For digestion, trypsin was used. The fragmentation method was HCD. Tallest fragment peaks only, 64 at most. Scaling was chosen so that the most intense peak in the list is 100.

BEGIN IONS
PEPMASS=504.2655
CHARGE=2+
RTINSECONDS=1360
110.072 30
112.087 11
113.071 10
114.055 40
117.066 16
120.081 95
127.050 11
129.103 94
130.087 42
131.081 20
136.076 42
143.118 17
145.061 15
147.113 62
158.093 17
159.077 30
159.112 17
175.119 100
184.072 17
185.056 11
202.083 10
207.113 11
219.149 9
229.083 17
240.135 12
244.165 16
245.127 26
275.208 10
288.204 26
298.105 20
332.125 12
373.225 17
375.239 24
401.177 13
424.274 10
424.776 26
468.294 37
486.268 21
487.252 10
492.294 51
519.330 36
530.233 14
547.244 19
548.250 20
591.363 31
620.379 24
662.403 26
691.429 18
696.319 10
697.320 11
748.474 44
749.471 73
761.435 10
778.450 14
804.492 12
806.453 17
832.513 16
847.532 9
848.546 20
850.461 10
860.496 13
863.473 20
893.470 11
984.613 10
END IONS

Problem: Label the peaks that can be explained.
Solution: 175.119 is y1, 492.294 is y4, 591.363 is y5, 662.403 is y6, 806.453 is y8, 863.473 is y9, 145.061 is b2, 202.083 is b3, 158.093 is y1-NH3, 127.050 is b2-H2O, 184.072 is b3-H2O, 117.066 is a2, 112.087 is immonium R-NH3, 120.081 is immonium F

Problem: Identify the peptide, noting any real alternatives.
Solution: GSGGSAVFVAR 99%

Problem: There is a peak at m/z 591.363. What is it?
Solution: m/z 591.363 = y5; the last 5 residues (VFVAR), charge 1+.

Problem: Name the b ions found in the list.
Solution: b2 and b3.

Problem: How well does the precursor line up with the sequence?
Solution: The theoretical value, m/z 504.2671, yields a relative error of -3.1 ppm.

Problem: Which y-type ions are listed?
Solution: y1, y4, y5, y6, y8 and y9.